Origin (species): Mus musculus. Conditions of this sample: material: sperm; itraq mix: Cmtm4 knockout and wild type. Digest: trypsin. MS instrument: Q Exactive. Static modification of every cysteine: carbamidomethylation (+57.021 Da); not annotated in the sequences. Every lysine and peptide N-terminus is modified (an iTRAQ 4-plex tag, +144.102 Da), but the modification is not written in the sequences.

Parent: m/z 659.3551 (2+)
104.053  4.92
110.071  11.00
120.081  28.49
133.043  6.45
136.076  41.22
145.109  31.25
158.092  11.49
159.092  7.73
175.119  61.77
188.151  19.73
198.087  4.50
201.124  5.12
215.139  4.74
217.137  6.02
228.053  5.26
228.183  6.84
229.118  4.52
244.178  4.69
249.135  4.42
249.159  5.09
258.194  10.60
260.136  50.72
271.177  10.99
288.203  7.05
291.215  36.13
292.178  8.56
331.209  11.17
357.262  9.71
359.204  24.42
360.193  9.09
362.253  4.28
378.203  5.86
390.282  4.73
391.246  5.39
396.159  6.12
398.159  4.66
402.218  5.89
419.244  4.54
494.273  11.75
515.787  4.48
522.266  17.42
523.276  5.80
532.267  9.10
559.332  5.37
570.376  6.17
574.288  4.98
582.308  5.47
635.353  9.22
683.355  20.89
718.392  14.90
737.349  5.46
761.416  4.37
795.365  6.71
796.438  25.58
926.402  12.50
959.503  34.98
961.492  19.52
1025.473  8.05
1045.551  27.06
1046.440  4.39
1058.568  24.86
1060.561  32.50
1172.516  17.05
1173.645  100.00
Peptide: DVYLTYMLR (0.99)
PTMs: only the fixed ones
Elemental formula: C58[13C]3H96N13[15N]O16S
Monoisotopic mass: 1316.6920 Da
Intensity explained: 49%
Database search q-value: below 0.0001
Fragment annotation:
175.119 → y1
260.136 → b1
136.076 → immonium Y
959.503 → y7
145.109 → intact tag
796.438 → y6
1058.568 → y8
359.204 → b2
683.355 → y5
522.266 → b3
718.392 → b5-H2O
494.273 → a3
158.092 → y1-NH3
331.209 → a2
271.177 → y2-NH3
635.353 → b4
360.193 → int(YLT-H2O)
288.203 → y2
396.159 → int(TYM)
402.218 → y3-NH3
378.203 → int(YLT)
582.308 → y4
104.053 → immonium M
215.139 → int(LT)
419.244 → y3